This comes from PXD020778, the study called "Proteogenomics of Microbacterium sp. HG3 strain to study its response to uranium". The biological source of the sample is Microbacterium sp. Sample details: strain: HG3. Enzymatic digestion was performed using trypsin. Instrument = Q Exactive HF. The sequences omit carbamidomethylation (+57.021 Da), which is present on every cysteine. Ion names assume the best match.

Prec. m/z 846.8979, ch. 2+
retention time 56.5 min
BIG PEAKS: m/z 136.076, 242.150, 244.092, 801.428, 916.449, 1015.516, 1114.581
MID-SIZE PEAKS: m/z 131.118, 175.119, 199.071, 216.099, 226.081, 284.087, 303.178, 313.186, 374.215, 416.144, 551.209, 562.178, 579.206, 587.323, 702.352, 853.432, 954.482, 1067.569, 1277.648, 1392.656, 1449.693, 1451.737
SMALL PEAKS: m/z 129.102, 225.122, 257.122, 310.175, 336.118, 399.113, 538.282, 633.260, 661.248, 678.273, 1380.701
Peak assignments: 1015.516 y10; 916.449 y9; 1114.581 y11; 244.092 b2; 136.076 Imm-Y; 801.428 y8; 416.144 b4; 587.323 y6; 1277.648 y12; 216.099 a2; 1449.693 y14; 702.352 y7; 175.119 y1; 551.209 a5; 374.215 y4; 284.087 b3-17; 226.081 b2-18; 579.206 b5; 562.178 b5-17; 303.178 y3; 678.273 b6; 399.113 b4-17; 336.118 internal-GDY; 661.248 b6-17
Putative IDs:
1. NEGDYVVDVDNVAGAR: 0.99
Precursor error: +3.6 ppm
Intensity explained: 77%
Backbone bonds with an ion: 11 of 15
Residues the ladder does not order: N1-E2, G3-D4, N11-V12, G14-A15
Probably mixed in: IQAGQQITTVDDLYK (2+), giving 242.150 b2; 310.175 y2; 313.186 b3; 853.432 y7; 954.482 y8; 1067.569 y9; 1380.701 y12; 1451.737 y13